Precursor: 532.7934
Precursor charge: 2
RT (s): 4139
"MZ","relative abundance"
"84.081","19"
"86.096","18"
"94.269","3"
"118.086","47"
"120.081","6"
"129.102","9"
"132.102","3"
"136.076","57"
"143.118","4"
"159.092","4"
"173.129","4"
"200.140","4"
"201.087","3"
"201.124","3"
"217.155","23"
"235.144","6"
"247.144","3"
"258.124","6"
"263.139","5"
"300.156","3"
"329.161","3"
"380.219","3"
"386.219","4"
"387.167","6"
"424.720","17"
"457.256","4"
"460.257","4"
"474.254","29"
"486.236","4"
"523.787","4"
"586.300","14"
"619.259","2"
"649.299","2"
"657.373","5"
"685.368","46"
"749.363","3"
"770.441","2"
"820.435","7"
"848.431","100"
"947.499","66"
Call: KAWAEVYVV
ID confidence: 0.99
Mods: none
Molecular formula: C52H77N11O13
Calculated monoisotopic mass: 1063.5702 Da
Error: +1.9 ppm
Backbone bonds with an ion: 7 of 8
Taxon: Homo sapiens
Measured neutral mass: 1063.572 Da
Order not fixed by the main ion series: K1-A2
Matched peaks: b7 = 848.431 | b8 = 947.499 | imm(Y) = 136.076 | y1 = 118.086 | b6 = 685.368 | b8(2+) = 474.254 | y2 = 217.155 | imm(K-17) = 84.081 | b7(2+) = 424.720 | b5 = 586.300 | a7 = 820.435 | int AW = 258.124 | int WAE = 387.167 | int VY-28 = 235.144 | int VY = 263.139 | a6 = 657.373 | b4 = 457.256 | precursor-18(2+) = 523.787 | int WAEV = 486.236 | b2 = 200.140 | b3 = 386.219 | imm(W) = 159.092 | int AEV = 300.156 | y3 = 380.219 | int AE = 201.087 | int AWA = 329.161

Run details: Material from Homo sapiens was analysed. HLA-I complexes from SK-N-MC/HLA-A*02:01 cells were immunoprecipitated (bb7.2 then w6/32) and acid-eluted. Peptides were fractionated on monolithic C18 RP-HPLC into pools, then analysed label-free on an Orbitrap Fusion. Conditions of this sample: run type: fraction series; strain: SK-N-MC expressing HLA-A*02:01; material: cells; health: Ewing sarcoma; treatment: interferon gamma; dose: 100 IU/mL; time: 24 h; extract: HLA class I peptides (bb7.2 immunoprecipitation); fraction: 4. No protease was used to prepare these peptides. MS2 spectra: HCD, acquired on Orbitrap Fusion.